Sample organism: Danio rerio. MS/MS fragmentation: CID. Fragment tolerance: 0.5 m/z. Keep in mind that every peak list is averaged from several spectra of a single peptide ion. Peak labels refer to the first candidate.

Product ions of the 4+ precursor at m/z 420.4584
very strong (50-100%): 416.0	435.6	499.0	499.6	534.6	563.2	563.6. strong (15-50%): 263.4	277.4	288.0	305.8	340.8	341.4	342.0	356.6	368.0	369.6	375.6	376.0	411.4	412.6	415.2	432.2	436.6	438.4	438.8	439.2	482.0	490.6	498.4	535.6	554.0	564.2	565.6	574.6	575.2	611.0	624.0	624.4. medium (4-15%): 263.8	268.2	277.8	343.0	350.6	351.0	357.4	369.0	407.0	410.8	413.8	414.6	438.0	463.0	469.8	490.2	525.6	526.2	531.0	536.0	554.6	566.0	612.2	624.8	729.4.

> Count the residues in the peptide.
It contains 15 residues.

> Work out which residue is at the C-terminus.
Arginine, symbol R.

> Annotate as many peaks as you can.
288.0 -> y(2); 432.2 -> y(4); 729.4 -> y(7); 499.0 -> y(9)++; 534.6 -> y(10)++; 563.2 -> y(11)++; 376.0 -> y(11)+++; 368.0 -> b(3); 554.0 -> b(4); 611.0 -> b(5); 574.6 -> b(10)++; 624.4 -> b(11)++; 435.6 -> b(12)+++; 416.0 -> precursor-H2O++++

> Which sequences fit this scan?
HTEWGAMHPTVGSIR, 99%

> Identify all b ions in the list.
b3, b4, b5, b10, b11 and b12.

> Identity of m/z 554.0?
The peak at m/z 554.0 is b(4): the first 4 residues (HTEW), charge 1+.

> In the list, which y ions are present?
y2, y4, y7, y9, y10 and y11.